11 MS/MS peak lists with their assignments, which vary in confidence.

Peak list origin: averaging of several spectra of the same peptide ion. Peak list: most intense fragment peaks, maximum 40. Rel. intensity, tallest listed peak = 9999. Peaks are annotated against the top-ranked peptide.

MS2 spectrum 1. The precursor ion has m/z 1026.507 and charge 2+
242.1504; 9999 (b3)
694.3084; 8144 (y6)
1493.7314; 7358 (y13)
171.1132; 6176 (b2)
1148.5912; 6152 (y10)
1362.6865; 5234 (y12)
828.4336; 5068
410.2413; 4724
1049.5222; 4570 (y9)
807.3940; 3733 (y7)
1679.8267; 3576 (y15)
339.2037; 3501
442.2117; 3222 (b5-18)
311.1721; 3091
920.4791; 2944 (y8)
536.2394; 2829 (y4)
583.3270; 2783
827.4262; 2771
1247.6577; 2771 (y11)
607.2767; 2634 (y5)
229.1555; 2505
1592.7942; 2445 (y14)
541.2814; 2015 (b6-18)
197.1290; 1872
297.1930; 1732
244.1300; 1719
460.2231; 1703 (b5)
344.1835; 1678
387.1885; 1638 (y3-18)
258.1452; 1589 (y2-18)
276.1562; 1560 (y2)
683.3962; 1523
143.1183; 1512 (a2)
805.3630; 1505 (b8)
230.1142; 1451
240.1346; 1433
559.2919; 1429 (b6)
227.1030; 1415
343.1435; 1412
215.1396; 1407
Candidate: VAAMSVMDVVELISAMEEK (confident)

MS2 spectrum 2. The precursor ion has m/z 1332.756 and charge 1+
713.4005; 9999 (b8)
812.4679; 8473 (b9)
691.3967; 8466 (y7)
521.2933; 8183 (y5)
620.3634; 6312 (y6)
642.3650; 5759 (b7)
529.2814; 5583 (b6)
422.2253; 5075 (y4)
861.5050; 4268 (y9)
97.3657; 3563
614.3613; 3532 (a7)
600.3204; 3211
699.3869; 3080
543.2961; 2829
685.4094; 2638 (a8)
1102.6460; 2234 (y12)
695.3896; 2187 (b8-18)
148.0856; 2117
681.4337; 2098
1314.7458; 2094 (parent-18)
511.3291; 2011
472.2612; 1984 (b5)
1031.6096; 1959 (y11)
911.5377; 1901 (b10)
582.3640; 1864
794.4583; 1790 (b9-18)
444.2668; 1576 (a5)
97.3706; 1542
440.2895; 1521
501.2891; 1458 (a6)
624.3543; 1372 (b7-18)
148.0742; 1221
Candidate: VMAGLGIAVVSTSK (confident)

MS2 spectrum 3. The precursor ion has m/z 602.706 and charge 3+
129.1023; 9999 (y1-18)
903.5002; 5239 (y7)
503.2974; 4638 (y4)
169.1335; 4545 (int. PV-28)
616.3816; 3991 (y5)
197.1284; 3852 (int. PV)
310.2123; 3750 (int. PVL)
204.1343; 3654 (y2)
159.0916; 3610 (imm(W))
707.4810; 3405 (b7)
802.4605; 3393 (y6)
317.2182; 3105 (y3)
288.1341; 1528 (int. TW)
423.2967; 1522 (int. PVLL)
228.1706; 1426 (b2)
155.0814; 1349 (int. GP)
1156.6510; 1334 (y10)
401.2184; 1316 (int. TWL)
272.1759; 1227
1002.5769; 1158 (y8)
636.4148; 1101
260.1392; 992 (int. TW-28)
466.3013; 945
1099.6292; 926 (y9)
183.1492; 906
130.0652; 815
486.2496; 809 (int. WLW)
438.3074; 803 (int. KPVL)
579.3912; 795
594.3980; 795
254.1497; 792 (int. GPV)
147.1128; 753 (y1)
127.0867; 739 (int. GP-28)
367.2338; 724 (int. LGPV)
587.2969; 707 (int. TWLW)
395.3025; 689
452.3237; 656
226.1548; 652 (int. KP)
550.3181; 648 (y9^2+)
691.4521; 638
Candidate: VKPVLLGPVTWLWLGK (confident)

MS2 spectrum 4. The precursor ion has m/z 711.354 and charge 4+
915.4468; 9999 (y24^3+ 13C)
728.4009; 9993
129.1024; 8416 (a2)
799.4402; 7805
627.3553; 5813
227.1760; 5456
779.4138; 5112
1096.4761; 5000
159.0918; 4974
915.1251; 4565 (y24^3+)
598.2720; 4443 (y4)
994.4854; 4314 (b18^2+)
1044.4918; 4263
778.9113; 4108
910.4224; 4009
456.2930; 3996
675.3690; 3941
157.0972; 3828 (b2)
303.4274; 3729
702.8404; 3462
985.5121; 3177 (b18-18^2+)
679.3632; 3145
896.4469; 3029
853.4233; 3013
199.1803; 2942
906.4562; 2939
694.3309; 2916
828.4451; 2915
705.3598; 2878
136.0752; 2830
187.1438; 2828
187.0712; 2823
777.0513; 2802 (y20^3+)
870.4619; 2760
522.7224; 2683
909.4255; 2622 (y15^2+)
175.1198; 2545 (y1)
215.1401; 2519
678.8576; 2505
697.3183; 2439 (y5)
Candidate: VGEEVEIVGIKETQKSTC(+57.02)TGVEM(+15.99)FR (probable)

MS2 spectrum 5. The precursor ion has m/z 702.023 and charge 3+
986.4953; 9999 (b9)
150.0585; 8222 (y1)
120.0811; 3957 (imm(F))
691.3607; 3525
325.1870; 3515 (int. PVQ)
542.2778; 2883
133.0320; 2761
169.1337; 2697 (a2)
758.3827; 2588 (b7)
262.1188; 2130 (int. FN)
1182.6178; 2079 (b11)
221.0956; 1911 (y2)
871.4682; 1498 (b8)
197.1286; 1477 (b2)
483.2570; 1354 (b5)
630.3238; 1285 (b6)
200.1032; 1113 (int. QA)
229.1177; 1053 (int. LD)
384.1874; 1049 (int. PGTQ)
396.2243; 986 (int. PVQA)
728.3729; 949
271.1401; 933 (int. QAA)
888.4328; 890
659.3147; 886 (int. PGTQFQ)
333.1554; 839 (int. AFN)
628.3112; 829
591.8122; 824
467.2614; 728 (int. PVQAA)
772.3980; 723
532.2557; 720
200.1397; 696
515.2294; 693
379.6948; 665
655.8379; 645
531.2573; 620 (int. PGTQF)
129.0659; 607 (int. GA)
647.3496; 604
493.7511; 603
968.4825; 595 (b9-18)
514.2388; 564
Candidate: VPGTQFQLDPVQAAFNIGAM (probable)

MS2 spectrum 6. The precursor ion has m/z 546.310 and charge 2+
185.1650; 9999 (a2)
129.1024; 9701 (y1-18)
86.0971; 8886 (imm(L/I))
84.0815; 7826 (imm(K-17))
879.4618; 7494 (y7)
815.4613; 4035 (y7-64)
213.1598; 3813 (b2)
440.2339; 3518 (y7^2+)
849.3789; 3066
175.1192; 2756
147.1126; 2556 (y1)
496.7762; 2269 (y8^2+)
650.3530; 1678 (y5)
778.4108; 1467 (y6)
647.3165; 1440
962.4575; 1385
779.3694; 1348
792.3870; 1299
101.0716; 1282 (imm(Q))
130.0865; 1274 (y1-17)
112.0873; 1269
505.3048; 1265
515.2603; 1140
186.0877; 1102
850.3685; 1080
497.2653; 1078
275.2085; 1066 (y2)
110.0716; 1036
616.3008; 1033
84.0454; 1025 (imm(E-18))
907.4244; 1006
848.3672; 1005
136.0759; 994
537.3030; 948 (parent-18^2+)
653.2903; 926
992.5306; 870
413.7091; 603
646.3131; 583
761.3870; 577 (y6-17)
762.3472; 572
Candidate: VLTQEM(+15.99)VKK (confident)

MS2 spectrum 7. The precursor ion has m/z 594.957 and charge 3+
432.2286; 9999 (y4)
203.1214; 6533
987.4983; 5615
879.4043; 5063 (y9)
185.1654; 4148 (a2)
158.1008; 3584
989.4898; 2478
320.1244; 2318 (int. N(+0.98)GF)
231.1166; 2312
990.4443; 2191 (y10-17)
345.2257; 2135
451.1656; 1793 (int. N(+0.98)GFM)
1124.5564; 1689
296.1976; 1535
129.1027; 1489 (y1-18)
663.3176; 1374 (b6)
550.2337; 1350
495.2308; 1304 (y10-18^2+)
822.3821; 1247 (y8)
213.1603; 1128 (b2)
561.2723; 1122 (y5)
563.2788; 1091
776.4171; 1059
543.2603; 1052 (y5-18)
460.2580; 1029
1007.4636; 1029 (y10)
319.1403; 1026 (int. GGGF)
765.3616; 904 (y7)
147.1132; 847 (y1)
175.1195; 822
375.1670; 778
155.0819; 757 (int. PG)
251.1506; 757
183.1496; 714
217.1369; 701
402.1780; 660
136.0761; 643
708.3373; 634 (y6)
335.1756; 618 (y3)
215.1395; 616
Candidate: VIN(+0.98)GFMIQGGGFEPGMK (confident)

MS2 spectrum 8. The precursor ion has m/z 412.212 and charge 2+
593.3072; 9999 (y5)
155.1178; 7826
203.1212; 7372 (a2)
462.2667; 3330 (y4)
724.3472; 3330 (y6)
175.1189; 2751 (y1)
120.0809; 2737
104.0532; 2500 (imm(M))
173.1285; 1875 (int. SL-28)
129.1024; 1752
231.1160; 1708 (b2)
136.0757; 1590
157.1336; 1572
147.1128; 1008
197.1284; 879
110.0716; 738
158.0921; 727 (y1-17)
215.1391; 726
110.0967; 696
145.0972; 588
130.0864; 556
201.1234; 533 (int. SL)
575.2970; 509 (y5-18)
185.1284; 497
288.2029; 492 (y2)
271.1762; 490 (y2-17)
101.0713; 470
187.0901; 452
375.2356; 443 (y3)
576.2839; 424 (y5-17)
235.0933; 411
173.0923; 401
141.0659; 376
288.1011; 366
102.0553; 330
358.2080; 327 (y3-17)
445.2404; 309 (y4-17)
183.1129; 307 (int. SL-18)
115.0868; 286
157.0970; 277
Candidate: VMMSSLR (confident)

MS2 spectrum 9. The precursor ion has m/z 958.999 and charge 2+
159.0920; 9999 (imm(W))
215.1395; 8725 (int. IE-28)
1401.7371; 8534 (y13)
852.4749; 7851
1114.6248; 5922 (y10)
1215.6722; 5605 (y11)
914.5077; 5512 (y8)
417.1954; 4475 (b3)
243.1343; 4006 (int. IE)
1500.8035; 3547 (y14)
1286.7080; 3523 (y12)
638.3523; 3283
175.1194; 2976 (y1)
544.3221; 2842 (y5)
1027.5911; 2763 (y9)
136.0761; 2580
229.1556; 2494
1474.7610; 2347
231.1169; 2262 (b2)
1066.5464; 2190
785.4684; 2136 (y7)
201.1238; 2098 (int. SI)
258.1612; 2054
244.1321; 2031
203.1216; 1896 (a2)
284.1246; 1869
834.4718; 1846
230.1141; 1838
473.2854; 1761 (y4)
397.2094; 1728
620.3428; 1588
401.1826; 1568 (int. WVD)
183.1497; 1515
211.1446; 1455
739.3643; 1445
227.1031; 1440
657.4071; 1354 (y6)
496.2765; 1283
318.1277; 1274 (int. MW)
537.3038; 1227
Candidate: VMWVDATSIEQIANALR (confident)

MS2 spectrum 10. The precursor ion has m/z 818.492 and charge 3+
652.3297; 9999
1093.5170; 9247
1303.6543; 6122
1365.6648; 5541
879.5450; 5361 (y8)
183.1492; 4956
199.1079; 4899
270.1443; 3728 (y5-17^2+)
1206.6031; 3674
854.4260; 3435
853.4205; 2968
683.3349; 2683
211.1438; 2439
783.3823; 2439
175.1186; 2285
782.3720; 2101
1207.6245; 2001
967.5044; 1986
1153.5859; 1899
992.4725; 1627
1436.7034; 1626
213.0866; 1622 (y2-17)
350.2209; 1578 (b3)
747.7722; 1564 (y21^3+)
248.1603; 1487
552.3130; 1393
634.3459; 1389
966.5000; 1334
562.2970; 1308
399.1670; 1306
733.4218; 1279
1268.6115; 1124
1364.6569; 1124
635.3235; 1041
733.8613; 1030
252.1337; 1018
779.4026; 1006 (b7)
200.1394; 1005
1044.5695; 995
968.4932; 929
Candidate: VLHATQELVTLGLAKPILIGRPN (possible)

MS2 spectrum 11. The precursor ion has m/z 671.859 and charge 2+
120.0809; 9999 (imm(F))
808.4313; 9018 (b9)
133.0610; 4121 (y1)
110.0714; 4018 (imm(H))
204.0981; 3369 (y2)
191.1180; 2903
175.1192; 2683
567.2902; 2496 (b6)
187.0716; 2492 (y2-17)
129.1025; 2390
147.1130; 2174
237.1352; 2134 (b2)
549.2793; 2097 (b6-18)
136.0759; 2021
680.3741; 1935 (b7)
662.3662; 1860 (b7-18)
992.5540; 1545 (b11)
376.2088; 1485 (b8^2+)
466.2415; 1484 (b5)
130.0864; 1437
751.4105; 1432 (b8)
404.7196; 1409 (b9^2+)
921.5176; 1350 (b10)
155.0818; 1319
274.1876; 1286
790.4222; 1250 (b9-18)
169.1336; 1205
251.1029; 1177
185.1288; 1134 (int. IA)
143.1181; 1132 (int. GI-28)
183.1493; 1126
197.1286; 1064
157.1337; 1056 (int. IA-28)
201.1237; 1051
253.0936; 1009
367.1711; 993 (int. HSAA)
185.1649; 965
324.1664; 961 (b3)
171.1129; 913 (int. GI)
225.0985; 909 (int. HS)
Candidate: VHSAATIAGIAFAN (confident)

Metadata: Derived from Escherichia coli. The method of fragmentation was HCD.